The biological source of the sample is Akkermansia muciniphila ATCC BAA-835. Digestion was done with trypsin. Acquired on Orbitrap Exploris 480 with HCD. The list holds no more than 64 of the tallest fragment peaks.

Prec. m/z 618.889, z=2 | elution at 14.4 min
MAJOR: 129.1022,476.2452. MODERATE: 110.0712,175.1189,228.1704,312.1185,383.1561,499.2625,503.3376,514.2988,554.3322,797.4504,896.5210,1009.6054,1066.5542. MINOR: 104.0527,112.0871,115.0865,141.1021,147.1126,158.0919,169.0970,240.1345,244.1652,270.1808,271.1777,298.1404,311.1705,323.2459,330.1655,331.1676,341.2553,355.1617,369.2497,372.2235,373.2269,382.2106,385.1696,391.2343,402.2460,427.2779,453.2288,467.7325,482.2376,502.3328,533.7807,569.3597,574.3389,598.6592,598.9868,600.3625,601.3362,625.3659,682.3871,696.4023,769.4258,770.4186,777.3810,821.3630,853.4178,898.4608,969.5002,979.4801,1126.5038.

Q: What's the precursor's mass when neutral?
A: M = (m/z − 1.00728) × 2 = 1235.763 Da.

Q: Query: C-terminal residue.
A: K (lysine).

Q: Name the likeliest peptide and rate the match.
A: {"VKLVTLQPNPK": 0.99}

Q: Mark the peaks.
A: 147.1126 y1 +K | 244.1652 y2 +P | 696.4023 y6 | 797.4504 y7 +T | 896.5210 y8 +V | 1009.6054 y9 +L | 228.1704 b2 +VK | 341.2553 b3 +L | 129.1022 y1-H2O | 323.2459 b3-H2O

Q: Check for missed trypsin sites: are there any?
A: 1 left uncut: after K2.